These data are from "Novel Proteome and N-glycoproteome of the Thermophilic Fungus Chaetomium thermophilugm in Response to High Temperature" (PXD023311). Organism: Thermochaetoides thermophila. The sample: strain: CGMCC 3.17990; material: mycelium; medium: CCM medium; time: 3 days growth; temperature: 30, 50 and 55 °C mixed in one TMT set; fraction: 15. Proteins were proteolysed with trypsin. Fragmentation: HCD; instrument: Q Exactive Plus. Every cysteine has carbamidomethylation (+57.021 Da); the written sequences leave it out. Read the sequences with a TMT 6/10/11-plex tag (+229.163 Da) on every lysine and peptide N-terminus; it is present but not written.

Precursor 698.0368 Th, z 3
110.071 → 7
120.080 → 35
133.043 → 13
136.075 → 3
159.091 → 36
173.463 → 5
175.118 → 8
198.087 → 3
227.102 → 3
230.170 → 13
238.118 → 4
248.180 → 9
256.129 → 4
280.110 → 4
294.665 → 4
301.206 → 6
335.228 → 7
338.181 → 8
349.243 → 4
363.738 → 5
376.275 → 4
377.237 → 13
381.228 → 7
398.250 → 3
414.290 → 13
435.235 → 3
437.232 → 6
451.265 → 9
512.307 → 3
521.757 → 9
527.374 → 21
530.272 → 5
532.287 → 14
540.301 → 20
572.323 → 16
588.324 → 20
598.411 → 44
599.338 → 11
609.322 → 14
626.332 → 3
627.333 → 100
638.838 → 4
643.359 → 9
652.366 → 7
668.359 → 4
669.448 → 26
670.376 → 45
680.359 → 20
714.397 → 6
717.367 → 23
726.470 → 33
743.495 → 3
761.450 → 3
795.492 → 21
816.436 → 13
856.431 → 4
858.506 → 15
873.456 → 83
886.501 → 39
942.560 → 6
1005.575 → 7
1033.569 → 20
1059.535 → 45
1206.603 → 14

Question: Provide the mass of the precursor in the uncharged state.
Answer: 2091.089 Da. Working: subtract the proton mass 1.00728 from the m/z, then multiply by 3.

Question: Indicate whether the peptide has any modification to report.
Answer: No, none.

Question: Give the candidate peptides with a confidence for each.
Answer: AILAAGCFWGVEHLYR (prob. 0.99)

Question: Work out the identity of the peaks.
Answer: immonium H (110.07), immonium F (120.08), immonium C(cam) (133.04), immonium Y (136.08), immonium W (159.09), y1 (175.12), tag ion (230.17), y4++ (294.67), b1 (301.21), y2 (338.18), b2 (414.29), y7++ (437.23), y3 (451.27), y8-NH3++ (521.76), b3 (527.37), y8++ (530.27), y4 (588.32), b4 (598.41), b5 (669.45), y5 (717.37), b6 (726.47), y6 (816.44), y7-NH3 (856.43), a7 (858.51), y7 (873.46), b7 (886.50), a8 (1005.58), b8 (1033.57), y8 (1059.54), y9 (1206.60)